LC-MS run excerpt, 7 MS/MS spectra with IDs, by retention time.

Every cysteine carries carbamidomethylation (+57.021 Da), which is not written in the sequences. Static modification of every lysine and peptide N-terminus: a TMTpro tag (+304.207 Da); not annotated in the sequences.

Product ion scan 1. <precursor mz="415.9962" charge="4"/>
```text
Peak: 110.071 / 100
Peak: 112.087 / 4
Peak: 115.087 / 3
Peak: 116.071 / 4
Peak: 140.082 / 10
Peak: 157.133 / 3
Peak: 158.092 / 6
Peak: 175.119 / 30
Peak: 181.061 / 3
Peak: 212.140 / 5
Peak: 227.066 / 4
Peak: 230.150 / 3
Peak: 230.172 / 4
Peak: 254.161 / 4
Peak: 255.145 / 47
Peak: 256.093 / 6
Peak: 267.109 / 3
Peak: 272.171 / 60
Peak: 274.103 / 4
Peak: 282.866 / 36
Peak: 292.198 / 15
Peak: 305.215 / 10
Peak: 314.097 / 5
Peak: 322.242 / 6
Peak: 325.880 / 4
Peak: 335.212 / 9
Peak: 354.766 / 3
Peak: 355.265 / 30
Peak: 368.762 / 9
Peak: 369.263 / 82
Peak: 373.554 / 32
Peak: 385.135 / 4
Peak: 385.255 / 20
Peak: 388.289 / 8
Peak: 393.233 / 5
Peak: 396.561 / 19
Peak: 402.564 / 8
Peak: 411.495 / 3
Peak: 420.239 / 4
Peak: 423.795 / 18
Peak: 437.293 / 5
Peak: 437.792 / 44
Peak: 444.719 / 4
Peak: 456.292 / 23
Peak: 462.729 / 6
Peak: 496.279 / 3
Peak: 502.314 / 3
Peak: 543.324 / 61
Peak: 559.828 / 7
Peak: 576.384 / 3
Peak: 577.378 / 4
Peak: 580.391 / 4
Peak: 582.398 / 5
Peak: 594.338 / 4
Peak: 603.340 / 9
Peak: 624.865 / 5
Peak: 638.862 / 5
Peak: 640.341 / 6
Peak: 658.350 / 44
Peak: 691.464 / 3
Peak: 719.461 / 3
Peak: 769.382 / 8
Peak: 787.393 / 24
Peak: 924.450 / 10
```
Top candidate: KHEDSAIPR
Probability: 99%
Backbone bonds with an ion: 8 of 8 | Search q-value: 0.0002 | Precursor neutral mass: 1659.956 Da
Interpreted peaks:
m/z 175.12: y1
m/z 272.17: y2
m/z 385.26: y3
m/z 456.29: y4
m/z 543.32: y5
m/z 658.35: y6
m/z 787.39: y7
m/z 924.45: y8
m/z 462.73: y8(2+)
m/z 369.26: b1(2+)
m/z 437.79: b2(2+)
m/z 292.20: b2(3+)
m/z 502.31: b3(2+)
m/z 335.21: b3(3+)
m/z 559.83: b4(2+)
m/z 373.55: b4(3+)
m/z 603.34: b5(2+)
m/z 402.56: b5(3+)
m/z 638.86: b6(2+)
m/z 158.09: y1-17
m/z 254.16: y2-18
m/z 255.15: y2-17
m/z 640.34: y6-18
m/z 769.38: y7-18
m/z 594.34: b5-18(2+)
m/z 411.50: p-18(4+)
m/z 256.09: int DSA-18
m/z 267.11: int HE
m/z 274.10: int DSA
m/z 110.07: immonium H
m/z 112.09: immonium R-17
m/z 305.22: tag ion

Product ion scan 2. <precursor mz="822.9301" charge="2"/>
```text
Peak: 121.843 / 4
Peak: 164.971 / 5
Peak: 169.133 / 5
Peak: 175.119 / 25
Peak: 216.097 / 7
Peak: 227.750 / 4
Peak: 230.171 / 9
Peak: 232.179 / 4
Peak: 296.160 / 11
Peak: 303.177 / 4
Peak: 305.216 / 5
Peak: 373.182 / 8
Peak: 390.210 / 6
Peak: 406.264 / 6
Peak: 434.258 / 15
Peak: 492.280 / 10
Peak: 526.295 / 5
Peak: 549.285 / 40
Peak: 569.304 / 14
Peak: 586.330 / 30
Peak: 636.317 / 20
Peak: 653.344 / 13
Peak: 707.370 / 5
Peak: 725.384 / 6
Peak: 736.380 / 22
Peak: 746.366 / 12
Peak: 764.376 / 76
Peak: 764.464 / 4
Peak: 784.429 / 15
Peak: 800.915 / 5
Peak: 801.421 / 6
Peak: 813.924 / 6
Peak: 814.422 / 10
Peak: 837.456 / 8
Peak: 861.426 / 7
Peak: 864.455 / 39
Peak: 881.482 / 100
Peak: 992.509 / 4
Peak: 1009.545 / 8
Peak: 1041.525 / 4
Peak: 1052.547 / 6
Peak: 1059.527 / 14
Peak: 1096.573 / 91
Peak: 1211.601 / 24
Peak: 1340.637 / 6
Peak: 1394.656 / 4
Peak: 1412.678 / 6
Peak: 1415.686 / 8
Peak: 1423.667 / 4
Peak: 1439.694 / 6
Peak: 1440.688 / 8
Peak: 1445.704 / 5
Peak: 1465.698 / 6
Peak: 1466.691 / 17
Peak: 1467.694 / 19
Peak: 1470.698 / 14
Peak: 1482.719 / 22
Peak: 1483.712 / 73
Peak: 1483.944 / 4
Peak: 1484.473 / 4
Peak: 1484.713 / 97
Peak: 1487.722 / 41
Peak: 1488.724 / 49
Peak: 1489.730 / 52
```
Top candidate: EDSQPPTPVSQR
Probability: 99%
Backbone bonds with an ion: 9 of 11 | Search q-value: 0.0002 | Precursor neutral mass: 1643.846 Da
Interpreted peaks:
m/z 175.12: y1
m/z 303.18: y2
m/z 390.21: y3
m/z 586.33: y5
m/z 784.43: y7
m/z 881.48: y8
m/z 1009.55: y9
m/z 1096.57: y10
m/z 1211.60: y11
m/z 434.26: b1
m/z 549.29: b2
m/z 636.32: b3
m/z 764.38: b4
m/z 861.43: b5
m/z 1059.53: b7
m/z 373.18: y3-17
m/z 569.30: y5-17
m/z 864.46: y8-17
m/z 992.51: y9-17
m/z 746.37: b4-18
m/z 1041.53: b7-18
m/z 406.26: a1
m/z 736.38: a4
m/z 813.92: p-18(2+)
m/z 814.42: p-17(2+)
m/z 216.10: int SQ
m/z 296.16: int PPT
m/z 492.28: int PPTPV
m/z 305.22: tag ion

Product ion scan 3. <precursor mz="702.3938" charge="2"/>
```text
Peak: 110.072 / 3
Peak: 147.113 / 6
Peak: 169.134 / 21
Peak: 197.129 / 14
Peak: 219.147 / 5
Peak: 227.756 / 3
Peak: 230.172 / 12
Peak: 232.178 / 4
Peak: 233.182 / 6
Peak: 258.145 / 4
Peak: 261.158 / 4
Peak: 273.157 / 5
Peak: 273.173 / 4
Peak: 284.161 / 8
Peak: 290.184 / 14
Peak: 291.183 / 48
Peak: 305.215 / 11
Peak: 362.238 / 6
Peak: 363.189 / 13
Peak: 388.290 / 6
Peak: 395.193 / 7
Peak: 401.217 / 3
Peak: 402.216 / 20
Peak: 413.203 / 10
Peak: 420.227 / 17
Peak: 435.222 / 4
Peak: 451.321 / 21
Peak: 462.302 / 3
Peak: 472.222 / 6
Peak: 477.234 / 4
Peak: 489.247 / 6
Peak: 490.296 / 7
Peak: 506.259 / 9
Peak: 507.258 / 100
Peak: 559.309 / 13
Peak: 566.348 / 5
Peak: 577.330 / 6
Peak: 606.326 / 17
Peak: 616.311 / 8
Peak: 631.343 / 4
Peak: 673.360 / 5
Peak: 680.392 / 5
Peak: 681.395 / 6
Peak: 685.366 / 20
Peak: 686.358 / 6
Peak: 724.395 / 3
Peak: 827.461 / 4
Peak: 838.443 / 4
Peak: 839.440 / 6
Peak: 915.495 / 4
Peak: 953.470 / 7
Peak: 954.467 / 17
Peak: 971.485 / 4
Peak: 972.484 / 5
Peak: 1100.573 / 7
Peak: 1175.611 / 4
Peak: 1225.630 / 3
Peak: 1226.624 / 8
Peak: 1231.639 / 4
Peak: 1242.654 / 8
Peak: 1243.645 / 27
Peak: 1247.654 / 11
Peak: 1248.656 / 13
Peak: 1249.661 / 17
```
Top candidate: GQSFNDK
Probability: 90%
Backbone bonds with an ion: 6 of 6 | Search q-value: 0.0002 | Precursor neutral mass: 1402.773 Da
Interpreted peaks:
m/z 451.32: y1
m/z 566.35: y2
m/z 680.39: y3
m/z 827.46: y4
m/z 362.24: b1
m/z 490.30: b2
m/z 577.33: b3
m/z 724.40: b4
m/z 838.44: b5
m/z 953.47: b6
m/z 462.30: a2
m/z 305.22: tag ion

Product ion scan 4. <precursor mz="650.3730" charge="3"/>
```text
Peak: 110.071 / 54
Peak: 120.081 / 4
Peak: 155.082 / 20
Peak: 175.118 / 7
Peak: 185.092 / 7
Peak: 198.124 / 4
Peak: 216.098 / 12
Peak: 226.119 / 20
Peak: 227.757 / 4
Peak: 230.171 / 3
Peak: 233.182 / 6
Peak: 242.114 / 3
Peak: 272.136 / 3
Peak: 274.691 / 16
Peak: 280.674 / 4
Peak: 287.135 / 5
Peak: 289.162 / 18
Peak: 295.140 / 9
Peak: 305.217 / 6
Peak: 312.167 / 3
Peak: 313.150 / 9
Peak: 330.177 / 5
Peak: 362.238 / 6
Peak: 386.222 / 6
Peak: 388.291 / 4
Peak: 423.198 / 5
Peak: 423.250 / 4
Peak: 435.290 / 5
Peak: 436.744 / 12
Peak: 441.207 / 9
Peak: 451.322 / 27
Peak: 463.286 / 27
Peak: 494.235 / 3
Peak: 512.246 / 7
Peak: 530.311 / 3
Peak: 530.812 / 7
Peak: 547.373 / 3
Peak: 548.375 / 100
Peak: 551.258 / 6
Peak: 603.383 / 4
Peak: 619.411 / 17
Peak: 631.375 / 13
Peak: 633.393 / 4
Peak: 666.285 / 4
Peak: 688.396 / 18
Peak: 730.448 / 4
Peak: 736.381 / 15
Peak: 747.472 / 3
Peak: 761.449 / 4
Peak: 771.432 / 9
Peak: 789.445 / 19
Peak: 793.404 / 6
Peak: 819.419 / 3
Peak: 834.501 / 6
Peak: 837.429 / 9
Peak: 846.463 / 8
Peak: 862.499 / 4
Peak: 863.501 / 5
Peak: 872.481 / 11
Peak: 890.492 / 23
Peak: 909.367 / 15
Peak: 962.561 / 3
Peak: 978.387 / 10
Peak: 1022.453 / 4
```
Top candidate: GTPAGTTPGASQAPK
Probability: 99%
Backbone bonds with an ion: 12 of 14 | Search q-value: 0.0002 | Precursor neutral mass: 1948.097 Da
Interpreted peaks:
m/z 451.32: y1
m/z 548.38: y2
m/z 274.69: y2(2+)
m/z 619.41: y3
m/z 747.47: y4
m/z 834.50: y5
m/z 962.56: y7
m/z 530.31: y8(2+)
m/z 362.24: b1
m/z 463.29: b2
m/z 631.38: b4
m/z 688.40: b5
m/z 789.45: b6
m/z 890.49: b7
m/z 730.45: y4-17
m/z 771.43: b6-18
m/z 872.48: b7-18
m/z 435.29: a2
m/z 603.38: a4
m/z 761.45: a6
m/z 862.50: a7
m/z 155.08: int PG
m/z 216.10: int SQ
m/z 226.12: int PAG
m/z 287.14: int ASQ
m/z 313.15: int PGAS
m/z 441.21: int PGASQ
m/z 512.25: int PGASQA
m/z 305.22: tag ion

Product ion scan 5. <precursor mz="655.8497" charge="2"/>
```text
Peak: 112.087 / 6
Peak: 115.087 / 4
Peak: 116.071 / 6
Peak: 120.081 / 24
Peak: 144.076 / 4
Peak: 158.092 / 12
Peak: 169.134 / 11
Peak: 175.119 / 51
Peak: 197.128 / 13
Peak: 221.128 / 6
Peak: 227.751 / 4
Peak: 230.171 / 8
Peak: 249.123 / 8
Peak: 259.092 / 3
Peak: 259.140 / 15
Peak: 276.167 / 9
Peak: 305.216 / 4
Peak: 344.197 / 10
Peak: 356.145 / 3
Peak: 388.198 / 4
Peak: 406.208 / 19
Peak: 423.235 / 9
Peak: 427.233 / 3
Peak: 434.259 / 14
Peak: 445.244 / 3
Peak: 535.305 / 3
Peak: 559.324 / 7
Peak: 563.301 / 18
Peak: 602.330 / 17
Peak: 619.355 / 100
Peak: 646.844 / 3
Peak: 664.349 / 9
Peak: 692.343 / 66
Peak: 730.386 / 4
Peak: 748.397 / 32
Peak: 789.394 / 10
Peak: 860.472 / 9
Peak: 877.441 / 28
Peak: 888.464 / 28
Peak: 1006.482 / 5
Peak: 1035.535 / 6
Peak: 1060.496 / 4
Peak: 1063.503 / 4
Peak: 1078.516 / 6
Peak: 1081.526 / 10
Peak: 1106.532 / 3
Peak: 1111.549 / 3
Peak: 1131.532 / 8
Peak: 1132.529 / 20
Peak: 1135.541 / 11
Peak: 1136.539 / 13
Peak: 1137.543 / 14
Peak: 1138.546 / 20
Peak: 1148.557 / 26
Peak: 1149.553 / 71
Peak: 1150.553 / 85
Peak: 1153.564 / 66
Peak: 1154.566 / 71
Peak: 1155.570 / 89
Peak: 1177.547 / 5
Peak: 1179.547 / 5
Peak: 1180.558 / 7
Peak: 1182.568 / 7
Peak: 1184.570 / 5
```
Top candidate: EEEPVFTR
Probability: 99%
Backbone bonds with an ion: 7 of 7 | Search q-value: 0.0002 | Precursor neutral mass: 1309.685 Da
Interpreted peaks:
m/z 175.12: y1
m/z 276.17: y2
m/z 423.24: y3
m/z 619.36: y5
m/z 748.40: y6
m/z 877.44: y7
m/z 434.26: b1
m/z 563.30: b2
m/z 692.34: b3
m/z 789.39: b4
m/z 888.46: b5
m/z 1035.54: b6
m/z 158.09: y1-17
m/z 259.14: y2-17
m/z 406.21: y3-17
m/z 602.33: y5-17
m/z 730.39: y6-18
m/z 535.31: a2
m/z 664.35: a3
m/z 860.47: a5
m/z 646.84: p-18(2+)
m/z 169.13: int PV-28
m/z 197.13: int PV
m/z 221.13: int FT-28
m/z 249.12: int FT
m/z 259.09: int EE
m/z 344.20: int PVF
m/z 356.15: int EEP
m/z 445.24: int PVFT
m/z 112.09: immonium R-17
m/z 120.08: immonium F
m/z 305.22: tag ion

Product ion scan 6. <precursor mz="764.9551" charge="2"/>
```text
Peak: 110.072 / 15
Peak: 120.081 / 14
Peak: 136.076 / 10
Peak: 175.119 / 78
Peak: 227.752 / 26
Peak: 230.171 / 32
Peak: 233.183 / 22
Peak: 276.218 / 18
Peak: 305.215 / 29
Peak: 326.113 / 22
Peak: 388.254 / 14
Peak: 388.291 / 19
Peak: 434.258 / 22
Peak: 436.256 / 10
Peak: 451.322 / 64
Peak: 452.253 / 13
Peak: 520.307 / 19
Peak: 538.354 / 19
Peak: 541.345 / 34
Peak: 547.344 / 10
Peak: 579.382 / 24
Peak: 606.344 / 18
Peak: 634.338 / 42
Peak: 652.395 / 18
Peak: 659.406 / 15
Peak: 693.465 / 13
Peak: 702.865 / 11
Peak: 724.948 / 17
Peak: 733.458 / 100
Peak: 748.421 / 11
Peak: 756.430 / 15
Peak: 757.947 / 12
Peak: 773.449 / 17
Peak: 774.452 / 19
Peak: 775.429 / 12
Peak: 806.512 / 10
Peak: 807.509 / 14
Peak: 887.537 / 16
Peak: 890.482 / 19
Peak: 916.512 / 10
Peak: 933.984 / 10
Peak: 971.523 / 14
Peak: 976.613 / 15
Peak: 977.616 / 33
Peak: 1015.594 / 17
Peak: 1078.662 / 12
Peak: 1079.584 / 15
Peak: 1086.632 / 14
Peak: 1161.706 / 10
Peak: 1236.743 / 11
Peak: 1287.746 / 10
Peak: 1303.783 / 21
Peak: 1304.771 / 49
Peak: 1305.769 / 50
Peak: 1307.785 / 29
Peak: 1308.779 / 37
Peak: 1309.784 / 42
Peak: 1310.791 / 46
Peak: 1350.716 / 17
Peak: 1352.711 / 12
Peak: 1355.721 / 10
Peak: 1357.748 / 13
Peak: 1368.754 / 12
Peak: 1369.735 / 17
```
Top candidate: M[+15.9949]TGLNLQK
Probability: 90%
Backbone bonds with an ion: 5 of 7 | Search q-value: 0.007 | Precursor neutral mass: 1527.896 Da
Interpreted peaks:
m/z 451.32: y1
m/z 579.38: y2
m/z 806.51: y4
m/z 976.61: y6
m/z 452.25: b1
m/z 659.41: b4-64
m/z 773.45: b5-64
m/z 305.22: tag ion

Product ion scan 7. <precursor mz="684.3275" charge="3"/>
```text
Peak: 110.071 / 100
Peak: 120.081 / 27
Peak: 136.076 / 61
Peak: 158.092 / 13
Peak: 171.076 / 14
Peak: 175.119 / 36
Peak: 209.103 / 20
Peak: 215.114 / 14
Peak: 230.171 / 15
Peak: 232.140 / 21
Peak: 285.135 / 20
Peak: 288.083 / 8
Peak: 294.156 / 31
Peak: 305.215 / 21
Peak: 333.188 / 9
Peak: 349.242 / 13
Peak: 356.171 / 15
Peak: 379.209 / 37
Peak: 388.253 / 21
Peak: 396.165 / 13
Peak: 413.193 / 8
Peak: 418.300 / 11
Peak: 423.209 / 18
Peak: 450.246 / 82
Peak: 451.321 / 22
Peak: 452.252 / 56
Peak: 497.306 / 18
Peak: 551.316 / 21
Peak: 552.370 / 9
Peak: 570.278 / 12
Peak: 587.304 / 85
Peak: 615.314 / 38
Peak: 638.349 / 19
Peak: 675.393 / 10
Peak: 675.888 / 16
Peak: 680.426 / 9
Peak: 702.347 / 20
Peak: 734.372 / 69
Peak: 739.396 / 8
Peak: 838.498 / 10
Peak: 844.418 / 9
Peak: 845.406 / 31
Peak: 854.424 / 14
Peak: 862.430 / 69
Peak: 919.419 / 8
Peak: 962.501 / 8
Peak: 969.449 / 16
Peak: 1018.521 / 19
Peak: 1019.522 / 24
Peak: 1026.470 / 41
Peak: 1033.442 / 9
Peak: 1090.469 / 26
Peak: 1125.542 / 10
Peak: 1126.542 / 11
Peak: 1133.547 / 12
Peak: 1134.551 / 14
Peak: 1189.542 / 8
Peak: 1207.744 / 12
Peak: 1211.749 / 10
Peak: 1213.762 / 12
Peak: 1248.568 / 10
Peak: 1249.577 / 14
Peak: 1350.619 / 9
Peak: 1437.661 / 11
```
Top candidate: M[+15.9949]YSTDDGVQFHAFGR
Probability: 99%
Backbone bonds with an ion: 14 of 14 | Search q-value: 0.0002 | Precursor neutral mass: 2049.961 Da
Interpreted peaks:
m/z 175.12: y1
m/z 232.14: y2
m/z 379.21: y3
m/z 450.25: y4
m/z 587.30: y5
m/z 294.16: y5(2+)
m/z 734.37: y6
m/z 862.43: y7
m/z 1018.52: y9
m/z 1133.55: y10
m/z 1248.57: y11
m/z 452.25: b1
m/z 615.31: b2
m/z 702.35: b3
m/z 1033.44: b6
m/z 1090.47: b7
m/z 1189.54: b8
m/z 158.09: y1-17
m/z 215.11: y2-17
m/z 570.28: y5-17
m/z 845.41: y7-17
m/z 423.21: y7-17(2+)
m/z 551.32: b2-64
m/z 638.35: b3-64
m/z 739.40: b4-64
m/z 854.42: b5-64
m/z 969.45: b6-64
m/z 1026.47: b7-64
m/z 1125.54: b8-64
m/z 209.10: int HA
m/z 285.14: int FH
m/z 288.08: int DDG
m/z 356.17: int FHA
m/z 413.19: int QFH
m/z 110.07: immonium H
m/z 120.08: immonium F
m/z 136.08: immonium Y
m/z 305.22: tag ion
m/z 1126.54: b8-64 isotope
m/z 1134.55: y10 isotope
m/z 1249.58: y11 isotope

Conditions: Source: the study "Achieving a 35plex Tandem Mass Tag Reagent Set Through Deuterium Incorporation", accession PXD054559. The sample under study is from Homo sapiens. Sample details: material: cells. Enzymatic digestion was performed using trypsin. Fragment ions were generated by HCD.